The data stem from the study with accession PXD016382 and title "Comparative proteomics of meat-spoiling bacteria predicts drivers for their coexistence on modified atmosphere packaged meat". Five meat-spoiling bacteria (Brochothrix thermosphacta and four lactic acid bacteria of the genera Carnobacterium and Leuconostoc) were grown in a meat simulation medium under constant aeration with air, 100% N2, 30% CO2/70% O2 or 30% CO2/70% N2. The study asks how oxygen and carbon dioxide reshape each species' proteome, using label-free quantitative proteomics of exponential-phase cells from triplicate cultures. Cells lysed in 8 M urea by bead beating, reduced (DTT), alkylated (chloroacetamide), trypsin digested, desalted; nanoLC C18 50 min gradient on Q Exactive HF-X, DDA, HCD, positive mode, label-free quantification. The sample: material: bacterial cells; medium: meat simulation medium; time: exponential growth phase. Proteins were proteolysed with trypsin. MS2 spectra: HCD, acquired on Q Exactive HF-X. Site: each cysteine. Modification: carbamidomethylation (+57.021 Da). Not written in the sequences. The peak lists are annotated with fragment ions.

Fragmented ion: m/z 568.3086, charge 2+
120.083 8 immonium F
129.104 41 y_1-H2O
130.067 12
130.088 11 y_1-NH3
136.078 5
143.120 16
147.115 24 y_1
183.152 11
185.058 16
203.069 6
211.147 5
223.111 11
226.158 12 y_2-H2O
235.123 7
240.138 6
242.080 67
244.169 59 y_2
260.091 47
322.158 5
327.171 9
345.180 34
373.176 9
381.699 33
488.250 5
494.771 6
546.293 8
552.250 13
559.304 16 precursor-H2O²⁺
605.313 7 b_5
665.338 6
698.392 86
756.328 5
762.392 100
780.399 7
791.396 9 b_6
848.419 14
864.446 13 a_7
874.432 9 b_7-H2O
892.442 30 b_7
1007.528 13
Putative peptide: RAFETWTPK, firm
PTMs: none | Formula: C53H78N14O14 | Calculated mass: 1134.5822 Da | Precursor error: +18.0 ppm | Matched intensity: 30% | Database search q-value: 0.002 | Protein: Foldase protein PrsA (prsA, A0AAW9K2S6) | Location: 131-139